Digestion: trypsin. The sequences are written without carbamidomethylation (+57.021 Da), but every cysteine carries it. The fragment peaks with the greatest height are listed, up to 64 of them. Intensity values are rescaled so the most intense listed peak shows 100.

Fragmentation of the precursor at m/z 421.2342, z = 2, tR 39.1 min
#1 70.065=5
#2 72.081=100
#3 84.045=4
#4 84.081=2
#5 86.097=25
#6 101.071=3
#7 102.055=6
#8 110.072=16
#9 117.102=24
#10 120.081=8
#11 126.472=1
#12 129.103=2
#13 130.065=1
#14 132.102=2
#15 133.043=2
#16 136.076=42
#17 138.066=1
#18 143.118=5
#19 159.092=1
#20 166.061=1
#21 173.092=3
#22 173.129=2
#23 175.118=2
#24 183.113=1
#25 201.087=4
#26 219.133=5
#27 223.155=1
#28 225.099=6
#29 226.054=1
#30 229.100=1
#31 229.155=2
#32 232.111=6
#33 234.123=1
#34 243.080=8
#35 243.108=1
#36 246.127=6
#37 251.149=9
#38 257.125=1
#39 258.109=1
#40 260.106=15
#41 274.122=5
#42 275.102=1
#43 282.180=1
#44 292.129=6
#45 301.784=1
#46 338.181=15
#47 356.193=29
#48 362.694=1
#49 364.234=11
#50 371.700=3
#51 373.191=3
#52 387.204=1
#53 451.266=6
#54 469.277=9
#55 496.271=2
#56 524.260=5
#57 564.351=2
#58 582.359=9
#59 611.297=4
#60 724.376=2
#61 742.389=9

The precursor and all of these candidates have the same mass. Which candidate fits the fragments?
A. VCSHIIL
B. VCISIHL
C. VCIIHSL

C: VCIIHSL.

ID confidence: 0.99
Peak labels: immonium V at 72.081 | y3 at 356.193 | immonium L/I at 86.097 | immonium H at 110.072 | b2 at 260.106 | y3-H2O at 338.181 | internal IIH at 364.234 | y5 at 582.359 | internal IH at 251.149 | y4 at 469.277 | y6 at 742.389 | y4-H2O at 451.266 | a2 at 232.111 | internal CI-CO at 246.127 | internal HS at 225.099 | y2 at 219.133 | internal CI at 274.122 | y6 2+ at 371.700 | b3 at 373.191 | y1 at 132.102 | immonium C(cam) at 133.043 | y6-H2O at 724.376 | y5-H2O at 564.351 | internal IH-CO at 223.155 | internal CII at 387.204 | y6-H2O 2+ at 362.694